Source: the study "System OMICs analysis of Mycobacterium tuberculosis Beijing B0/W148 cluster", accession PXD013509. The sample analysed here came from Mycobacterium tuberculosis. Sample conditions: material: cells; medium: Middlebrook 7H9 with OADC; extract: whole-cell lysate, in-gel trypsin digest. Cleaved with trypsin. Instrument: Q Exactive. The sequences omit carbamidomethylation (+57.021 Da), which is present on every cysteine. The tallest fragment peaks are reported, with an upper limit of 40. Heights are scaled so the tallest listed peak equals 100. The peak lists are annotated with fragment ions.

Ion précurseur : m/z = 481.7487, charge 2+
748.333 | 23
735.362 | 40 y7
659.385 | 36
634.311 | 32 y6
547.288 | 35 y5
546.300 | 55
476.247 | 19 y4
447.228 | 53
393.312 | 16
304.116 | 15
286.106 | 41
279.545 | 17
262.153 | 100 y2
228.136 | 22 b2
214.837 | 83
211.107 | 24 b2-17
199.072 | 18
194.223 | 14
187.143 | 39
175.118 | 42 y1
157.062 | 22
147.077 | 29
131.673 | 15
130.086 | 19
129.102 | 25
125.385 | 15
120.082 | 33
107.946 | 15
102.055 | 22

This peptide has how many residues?
Length: 9 residues.

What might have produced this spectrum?
LNTSAVDSR (confidence 99%)
Another precursor seems to contribute: SSELVSANR, 2+, precursor 481.75. Ions: b3 304.116, y4 447.228, y5 546.300, y6 659.385